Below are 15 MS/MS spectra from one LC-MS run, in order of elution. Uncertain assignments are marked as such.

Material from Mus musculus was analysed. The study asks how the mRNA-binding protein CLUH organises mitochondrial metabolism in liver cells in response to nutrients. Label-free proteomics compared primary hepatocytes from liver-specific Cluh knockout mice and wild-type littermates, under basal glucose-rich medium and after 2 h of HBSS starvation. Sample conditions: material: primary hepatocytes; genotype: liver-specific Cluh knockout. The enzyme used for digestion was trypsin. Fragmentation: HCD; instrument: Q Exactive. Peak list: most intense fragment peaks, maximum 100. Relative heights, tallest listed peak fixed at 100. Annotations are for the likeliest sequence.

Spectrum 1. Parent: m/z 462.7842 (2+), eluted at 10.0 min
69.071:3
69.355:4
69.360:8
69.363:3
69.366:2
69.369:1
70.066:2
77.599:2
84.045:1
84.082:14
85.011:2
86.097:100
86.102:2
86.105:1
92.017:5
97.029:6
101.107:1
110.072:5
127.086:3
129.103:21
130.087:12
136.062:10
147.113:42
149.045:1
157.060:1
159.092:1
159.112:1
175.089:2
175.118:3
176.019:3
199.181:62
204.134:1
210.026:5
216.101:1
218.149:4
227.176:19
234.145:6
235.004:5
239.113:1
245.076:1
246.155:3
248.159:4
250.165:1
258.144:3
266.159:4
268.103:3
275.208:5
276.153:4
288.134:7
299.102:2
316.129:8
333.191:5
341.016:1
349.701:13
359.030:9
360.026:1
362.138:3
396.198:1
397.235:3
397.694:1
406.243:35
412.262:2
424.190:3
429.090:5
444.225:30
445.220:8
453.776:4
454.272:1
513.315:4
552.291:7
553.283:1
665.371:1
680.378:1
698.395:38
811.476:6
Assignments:
m/z 86.097: L/I immonium
m/z 199.181: a2
m/z 147.113: y1
m/z 698.395: y6
m/z 406.243: y7^2
m/z 129.103: y1-H2O
m/z 227.176: b2
m/z 84.082: K-NH3 immonium
m/z 349.701: y6^2
m/z 130.087: y1-NH3
m/z 811.476: y7
m/z 110.072: H immonium
m/z 275.208: y2
m/z 513.315: y4
m/z 248.159: y4-H2O^2
m/z 453.776: prec-H2O^2
m/z 266.159: int HK
m/z 397.235: y7-H2O^2
m/z 680.378: y6-H2O
m/z 101.107: K immonium
m/z 454.272: prec-NH3^2
m/z 84.045: Q-NH3 immonium
m/z 239.113: int TH
Leading candidate: ILGQTHKK [uncertain, 60%]

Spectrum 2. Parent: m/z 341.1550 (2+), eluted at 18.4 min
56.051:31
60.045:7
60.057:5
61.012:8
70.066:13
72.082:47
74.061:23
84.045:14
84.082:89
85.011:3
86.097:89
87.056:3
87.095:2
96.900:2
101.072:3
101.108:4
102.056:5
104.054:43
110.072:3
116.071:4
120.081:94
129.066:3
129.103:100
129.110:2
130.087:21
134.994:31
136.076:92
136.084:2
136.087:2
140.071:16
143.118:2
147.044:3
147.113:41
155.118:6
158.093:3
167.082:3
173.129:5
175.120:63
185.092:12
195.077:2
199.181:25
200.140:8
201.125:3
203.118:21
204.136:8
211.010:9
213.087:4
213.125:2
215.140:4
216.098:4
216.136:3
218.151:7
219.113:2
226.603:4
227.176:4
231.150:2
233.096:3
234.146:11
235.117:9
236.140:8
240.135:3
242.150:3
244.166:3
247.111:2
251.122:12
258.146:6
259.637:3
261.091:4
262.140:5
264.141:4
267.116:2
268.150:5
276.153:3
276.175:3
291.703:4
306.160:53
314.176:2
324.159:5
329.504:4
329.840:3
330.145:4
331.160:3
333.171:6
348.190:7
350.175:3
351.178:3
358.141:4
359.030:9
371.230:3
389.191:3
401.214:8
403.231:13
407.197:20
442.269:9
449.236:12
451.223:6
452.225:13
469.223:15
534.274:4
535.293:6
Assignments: -
Leading candidate: unassigned

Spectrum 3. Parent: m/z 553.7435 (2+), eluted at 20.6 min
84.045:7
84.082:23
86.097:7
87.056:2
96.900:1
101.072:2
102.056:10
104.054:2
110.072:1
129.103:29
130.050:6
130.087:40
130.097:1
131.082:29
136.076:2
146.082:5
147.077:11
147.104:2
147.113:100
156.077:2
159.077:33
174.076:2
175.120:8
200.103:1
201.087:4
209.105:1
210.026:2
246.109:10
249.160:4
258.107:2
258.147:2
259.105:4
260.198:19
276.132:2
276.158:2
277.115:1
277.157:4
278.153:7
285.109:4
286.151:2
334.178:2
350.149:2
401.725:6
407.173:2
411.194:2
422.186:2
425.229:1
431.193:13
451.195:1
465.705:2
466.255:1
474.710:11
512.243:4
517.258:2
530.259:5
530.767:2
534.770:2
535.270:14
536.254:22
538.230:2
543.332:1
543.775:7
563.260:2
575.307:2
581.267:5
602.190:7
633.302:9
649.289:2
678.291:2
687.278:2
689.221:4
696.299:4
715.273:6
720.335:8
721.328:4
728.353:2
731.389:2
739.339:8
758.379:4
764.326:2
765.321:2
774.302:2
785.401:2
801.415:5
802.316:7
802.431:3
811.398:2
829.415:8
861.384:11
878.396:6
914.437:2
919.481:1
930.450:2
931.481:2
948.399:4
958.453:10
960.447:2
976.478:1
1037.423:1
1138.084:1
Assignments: -
Leading candidate: none found

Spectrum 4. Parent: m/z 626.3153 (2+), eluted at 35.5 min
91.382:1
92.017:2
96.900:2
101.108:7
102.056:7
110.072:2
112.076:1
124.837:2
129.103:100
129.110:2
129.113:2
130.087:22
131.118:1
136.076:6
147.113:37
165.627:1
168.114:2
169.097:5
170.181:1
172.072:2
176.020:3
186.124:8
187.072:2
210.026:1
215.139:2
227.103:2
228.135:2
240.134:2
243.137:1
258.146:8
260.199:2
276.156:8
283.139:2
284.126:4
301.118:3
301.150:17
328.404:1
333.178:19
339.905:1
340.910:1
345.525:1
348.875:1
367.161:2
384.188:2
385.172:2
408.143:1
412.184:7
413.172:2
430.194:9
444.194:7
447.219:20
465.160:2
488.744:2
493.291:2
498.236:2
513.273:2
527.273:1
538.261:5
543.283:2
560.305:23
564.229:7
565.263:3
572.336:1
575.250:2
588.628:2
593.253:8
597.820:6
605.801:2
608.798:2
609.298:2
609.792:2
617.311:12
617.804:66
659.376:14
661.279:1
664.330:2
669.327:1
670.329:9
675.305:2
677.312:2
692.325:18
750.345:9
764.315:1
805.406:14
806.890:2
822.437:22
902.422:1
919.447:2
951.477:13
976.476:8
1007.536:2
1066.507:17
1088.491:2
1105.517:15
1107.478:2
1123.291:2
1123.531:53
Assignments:
m/z 129.103: y1-H2O
m/z 617.804: prec-NH3^2
m/z 1123.531: y11
m/z 147.113: y1
m/z 130.087: y1-NH3
m/z 301.150: b3
m/z 1066.507: y10
m/z 1105.517: b11
m/z 951.477: y9
m/z 617.311: prec-H2O^2
m/z 258.146: int SGL
m/z 186.124: b2
m/z 102.056: E immonium
m/z 101.108: a1
m/z 169.097: b2-NH3
m/z 284.126: b3-NH3
m/z 1088.491: b11-NH3
m/z 240.134: int SGL-H2O
m/z 260.199: y2
m/z 283.139: b3-H2O
m/z 168.114: b2-H2O
Leading candidate: KGDGFVDESGLK [favoured, 70%]

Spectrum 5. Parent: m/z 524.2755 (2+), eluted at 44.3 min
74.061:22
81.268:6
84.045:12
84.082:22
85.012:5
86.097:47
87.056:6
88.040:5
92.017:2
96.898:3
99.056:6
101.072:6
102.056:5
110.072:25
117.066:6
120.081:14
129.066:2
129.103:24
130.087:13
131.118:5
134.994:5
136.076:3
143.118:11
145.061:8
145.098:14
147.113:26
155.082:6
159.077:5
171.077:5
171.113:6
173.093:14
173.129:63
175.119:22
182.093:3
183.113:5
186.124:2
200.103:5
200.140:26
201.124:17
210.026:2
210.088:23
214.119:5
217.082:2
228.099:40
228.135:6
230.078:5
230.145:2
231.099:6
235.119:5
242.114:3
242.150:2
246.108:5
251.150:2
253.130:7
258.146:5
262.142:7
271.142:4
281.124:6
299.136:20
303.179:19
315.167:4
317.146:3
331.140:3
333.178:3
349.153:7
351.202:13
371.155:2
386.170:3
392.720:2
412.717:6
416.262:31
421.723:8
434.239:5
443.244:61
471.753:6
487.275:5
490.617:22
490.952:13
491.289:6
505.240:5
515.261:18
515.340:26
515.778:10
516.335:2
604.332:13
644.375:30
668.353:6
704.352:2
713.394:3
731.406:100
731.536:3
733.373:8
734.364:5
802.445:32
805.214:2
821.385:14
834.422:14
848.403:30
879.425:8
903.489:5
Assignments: -
Leading candidate: unknown

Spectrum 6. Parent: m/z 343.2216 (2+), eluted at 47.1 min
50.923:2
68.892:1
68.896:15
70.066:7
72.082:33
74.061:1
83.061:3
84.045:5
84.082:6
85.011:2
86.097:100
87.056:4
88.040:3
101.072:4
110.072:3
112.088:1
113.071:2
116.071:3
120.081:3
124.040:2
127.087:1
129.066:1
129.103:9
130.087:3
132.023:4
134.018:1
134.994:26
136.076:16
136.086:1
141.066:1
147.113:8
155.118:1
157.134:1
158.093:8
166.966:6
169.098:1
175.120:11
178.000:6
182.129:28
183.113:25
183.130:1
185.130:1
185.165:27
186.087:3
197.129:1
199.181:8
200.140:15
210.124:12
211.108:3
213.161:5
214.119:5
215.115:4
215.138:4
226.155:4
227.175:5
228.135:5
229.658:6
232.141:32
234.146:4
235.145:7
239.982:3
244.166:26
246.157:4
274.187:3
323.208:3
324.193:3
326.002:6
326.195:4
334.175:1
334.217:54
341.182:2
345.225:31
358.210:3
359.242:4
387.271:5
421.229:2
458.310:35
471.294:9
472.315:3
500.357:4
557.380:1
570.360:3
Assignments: -
Leading candidate: unassigned

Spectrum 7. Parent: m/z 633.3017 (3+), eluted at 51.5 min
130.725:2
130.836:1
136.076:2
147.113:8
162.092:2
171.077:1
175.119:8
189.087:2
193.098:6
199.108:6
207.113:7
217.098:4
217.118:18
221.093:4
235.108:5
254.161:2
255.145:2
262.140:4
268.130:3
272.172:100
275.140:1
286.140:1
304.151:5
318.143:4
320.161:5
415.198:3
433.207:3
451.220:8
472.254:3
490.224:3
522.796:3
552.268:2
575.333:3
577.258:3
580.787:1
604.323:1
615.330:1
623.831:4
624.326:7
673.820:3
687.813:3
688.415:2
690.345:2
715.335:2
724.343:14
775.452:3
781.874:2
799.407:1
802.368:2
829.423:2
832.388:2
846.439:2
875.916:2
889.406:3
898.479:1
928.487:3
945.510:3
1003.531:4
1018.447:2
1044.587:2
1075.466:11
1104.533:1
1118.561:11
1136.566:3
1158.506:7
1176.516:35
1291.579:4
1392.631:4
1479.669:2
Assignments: -
Leading candidate: no confident match
Part of the spectrum fits: GYVVRISGGNDK (2+, m/z 632.84): y1 147.113, b2 221.093, y2 262.140, b3 320.161, y4 433.207, y5 490.224, b5 575.333, y6 577.258, b6 688.415, y7 690.345, b7 775.452, y8 846.439, y9 945.510, b10 1003.531, y10 1044.587, b11 1118.561

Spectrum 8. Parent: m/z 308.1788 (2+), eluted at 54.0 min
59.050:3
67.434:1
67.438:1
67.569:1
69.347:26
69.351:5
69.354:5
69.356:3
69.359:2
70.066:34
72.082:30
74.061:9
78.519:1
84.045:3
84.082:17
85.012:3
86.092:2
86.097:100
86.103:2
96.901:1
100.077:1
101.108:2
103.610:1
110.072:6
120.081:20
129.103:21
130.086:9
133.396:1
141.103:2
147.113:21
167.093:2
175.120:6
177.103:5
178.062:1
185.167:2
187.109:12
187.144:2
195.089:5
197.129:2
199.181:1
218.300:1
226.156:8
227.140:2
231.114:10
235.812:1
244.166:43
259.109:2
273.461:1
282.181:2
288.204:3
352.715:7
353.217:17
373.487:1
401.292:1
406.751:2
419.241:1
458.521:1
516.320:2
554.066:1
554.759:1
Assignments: -
Leading candidate: no confident match

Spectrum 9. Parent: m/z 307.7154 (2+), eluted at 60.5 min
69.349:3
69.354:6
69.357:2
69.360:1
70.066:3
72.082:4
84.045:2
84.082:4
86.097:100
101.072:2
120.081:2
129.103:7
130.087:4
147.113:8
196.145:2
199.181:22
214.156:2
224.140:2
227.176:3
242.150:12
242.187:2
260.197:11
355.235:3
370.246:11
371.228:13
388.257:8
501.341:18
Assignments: -
Leading candidate: no reliable match

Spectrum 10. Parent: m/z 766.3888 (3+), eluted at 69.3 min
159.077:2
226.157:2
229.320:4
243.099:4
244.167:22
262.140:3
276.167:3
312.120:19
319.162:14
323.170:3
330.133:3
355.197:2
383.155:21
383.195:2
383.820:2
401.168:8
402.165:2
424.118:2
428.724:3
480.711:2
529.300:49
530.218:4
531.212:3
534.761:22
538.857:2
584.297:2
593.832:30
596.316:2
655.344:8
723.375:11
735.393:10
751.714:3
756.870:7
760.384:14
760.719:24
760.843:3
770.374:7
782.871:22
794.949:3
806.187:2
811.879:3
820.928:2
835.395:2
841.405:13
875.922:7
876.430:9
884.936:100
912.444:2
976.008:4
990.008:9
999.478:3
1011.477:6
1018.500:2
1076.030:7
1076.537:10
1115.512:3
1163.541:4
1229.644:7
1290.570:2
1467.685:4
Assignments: -
Leading candidate: unassigned

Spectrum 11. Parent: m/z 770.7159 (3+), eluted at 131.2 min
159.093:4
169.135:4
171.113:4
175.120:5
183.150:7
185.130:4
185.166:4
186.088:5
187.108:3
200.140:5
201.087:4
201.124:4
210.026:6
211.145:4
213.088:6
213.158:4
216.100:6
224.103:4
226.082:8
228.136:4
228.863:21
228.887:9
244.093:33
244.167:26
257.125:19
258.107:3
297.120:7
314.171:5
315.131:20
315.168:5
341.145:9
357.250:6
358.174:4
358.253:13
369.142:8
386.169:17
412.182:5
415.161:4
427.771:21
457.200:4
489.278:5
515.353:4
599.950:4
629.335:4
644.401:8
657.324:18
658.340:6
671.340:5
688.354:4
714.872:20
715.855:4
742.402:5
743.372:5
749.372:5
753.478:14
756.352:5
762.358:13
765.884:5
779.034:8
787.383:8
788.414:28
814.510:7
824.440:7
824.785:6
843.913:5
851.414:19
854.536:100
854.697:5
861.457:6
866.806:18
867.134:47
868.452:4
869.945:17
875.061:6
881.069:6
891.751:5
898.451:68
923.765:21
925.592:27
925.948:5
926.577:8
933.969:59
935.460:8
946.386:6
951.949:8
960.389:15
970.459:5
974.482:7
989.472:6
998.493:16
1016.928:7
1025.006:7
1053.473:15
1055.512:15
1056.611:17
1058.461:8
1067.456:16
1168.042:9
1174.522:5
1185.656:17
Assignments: -
Leading candidate: unidentified

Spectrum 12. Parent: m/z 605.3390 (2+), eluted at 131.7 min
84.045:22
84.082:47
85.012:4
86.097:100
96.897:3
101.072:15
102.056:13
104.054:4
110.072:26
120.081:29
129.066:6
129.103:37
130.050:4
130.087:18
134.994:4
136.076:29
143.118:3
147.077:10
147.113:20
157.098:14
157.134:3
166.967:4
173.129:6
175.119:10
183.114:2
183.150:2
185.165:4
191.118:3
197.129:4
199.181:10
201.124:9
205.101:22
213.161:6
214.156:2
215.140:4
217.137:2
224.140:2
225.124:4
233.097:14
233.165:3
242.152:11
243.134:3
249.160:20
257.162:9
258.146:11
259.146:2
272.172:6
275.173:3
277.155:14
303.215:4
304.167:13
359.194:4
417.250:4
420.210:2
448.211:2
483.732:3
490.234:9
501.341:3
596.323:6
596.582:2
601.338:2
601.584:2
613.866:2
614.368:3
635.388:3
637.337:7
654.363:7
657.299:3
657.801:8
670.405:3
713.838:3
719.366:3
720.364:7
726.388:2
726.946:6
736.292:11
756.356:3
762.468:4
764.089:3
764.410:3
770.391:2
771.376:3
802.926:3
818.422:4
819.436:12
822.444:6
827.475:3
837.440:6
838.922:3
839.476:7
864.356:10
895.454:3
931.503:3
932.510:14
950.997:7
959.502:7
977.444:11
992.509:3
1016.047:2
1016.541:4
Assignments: -
Leading candidate: unassigned

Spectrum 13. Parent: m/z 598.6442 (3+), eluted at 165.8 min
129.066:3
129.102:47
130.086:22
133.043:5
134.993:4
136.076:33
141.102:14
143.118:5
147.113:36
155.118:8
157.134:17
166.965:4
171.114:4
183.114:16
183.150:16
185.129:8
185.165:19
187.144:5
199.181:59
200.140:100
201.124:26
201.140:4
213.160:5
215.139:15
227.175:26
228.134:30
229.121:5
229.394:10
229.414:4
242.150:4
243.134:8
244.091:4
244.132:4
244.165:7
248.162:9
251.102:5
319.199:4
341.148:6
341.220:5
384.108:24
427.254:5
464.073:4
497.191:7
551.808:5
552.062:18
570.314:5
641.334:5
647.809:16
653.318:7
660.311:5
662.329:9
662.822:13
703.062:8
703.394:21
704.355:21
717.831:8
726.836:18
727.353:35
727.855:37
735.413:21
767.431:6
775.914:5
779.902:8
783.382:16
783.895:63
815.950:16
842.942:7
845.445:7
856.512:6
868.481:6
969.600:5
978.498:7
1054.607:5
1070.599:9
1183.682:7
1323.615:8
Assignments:
m/z 129.102: y1-H2O
m/z 727.855: b11^2 M+1
m/z 147.113: y1
m/z 727.353: b11^2
m/z 130.086: y1-NH3
m/z 735.413: y6
m/z 662.822: b10^2
m/z 244.165: y2
m/z 133.043: C(cam) immonium
m/z 341.220: y3
m/z 171.114: y3^2
Leading candidate: QQMLC(cam)LERHKEPPK [uncertain, 60%]

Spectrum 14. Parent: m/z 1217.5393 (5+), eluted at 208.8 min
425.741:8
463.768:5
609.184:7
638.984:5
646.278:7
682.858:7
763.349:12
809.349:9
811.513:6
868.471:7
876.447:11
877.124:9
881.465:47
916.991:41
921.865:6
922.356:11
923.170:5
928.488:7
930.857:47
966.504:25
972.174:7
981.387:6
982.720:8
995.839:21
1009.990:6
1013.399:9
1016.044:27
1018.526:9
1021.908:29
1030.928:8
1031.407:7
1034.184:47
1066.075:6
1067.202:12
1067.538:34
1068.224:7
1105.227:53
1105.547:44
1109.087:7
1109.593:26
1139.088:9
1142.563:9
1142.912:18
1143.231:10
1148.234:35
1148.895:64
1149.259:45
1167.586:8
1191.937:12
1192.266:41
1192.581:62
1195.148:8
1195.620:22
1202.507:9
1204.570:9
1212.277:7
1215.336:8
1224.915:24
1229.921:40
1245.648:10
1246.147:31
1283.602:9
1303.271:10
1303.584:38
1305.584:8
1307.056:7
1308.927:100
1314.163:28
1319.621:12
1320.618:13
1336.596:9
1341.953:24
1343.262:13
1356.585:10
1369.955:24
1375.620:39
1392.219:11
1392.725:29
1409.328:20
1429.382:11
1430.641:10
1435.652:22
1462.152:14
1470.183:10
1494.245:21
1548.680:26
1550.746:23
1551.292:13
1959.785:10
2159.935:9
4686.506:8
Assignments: -
Leading candidate: no confident match

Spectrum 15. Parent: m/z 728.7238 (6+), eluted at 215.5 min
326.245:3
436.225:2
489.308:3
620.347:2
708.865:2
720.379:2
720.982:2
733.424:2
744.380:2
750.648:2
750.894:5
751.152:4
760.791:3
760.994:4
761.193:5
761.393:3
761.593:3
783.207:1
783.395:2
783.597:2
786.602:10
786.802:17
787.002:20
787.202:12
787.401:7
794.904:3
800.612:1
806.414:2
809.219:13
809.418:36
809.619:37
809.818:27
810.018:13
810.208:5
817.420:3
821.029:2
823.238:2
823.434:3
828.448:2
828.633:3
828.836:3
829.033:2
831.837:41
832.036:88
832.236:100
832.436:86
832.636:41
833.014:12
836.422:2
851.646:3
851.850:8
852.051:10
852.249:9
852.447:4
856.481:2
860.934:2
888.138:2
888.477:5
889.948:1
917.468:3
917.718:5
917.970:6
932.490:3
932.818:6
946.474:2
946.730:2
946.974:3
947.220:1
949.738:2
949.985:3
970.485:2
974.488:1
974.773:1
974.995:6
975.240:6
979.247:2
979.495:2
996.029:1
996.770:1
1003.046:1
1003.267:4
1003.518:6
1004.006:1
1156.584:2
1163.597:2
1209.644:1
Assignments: -
Leading candidate: not identified